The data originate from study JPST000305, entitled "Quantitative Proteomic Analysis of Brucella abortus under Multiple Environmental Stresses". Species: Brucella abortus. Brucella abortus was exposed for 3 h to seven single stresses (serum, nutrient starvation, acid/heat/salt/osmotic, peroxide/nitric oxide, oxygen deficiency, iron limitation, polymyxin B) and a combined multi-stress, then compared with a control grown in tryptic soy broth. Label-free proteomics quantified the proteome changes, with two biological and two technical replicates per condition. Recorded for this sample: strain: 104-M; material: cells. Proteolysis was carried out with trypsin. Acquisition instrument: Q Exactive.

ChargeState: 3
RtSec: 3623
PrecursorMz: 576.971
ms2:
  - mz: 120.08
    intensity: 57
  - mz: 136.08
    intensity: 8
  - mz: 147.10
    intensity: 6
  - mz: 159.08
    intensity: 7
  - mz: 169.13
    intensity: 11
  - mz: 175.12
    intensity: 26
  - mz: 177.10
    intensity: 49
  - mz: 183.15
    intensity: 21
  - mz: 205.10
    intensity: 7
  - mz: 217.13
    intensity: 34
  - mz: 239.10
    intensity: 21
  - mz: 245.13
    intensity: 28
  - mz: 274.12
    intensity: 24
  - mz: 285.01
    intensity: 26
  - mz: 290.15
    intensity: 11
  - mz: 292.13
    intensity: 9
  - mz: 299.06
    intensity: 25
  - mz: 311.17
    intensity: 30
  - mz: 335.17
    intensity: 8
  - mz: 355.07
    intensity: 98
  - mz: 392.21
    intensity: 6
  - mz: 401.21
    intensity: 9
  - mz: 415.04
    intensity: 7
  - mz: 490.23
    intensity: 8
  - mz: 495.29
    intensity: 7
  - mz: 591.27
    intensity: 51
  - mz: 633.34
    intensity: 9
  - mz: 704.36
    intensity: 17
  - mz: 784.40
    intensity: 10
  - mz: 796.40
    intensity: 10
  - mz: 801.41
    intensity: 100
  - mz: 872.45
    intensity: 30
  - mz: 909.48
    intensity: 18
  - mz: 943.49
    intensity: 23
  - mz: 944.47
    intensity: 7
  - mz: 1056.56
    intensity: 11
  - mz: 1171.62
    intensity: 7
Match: GFSAPVNLAAPLTAEDR (confidence 99%)
Modifications: none; Calculated mass: 1727.8842 Da; Matched intensity: 59%; Bond coverage: 11 of 16; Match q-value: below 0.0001; Protein: Aminopeptidase N (pepN, Q57EC3); Residues: 546-562; Taxon: Brucella abortus; Neutral mass: 1727.891 Da
Annotated peaks: immonium F at 120.08, SA internal at 159.08, y1 at 175.12, a2 at 177.10, b2 at 205.10, b3-H2O at 274.12, y2 at 290.15, b3 at 292.13, PVN internal at 311.17, y7-H2O++ at 392.21, y7++ at 401.21, y4 at 490.23, PVNLA internal at 495.29, y5 at 591.27, y6 at 704.36, y7-NH3 at 784.40, y7 at 801.41, y8 at 872.45, y9 at 943.49, y10 at 1056.56